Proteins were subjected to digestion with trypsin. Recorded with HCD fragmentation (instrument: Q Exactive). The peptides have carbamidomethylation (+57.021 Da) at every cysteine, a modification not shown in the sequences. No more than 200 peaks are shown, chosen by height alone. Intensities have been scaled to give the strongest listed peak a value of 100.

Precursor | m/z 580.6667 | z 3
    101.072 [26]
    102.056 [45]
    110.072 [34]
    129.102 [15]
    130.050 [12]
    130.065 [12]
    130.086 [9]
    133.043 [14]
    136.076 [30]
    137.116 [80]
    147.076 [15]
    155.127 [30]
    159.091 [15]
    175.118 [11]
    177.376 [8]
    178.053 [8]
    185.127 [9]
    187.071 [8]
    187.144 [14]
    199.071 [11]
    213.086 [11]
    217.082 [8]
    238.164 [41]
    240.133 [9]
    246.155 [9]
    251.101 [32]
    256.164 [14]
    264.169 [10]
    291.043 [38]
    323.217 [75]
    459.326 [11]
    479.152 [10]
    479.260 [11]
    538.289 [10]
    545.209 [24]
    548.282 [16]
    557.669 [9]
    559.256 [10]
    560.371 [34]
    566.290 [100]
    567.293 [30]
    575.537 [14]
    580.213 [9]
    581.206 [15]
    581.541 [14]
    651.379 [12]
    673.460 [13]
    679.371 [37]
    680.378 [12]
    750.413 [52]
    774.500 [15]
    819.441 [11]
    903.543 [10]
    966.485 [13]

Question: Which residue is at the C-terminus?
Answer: Lysine [K].

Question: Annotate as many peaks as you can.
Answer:
155.127 → y1
323.217 → y3
459.326 → y4
560.371 → y5
673.460 → y6
774.500 → y7
903.543 → y8
264.169 → b2
479.260 → b4
240.133 → b4 2+
566.290 → b5
679.371 → b6
750.413 → b7
966.485 → b9
137.116 → y1-H2O
246.155 → b2-H2O
548.282 → b5-H2O
819.441 → b8-H2O
651.379 → a6
185.127 → int(IA)
199.071 → int(SE-H2O)
217.082 → int(SE)
238.164 → int(TK[Label:13C(6)15N(2)])
101.072 → Imm-Q
102.056 → Imm-E
567.293 → b5 13C
680.378 → b6 13C

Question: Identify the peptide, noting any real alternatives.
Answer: R[Label:13C(6)15N(4)]PSQSIASETLTK[Label:13C(6)15N(2)]PAK[Label:13C(6)15N(2)]
Probability correct: 99%

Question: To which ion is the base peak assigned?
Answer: Assignment for m/z 566.290: b5, i.e. the first 5 residues (RPSQS), charge 1+.

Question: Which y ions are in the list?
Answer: y1, y3, y4, y5, y6, y7 and y8.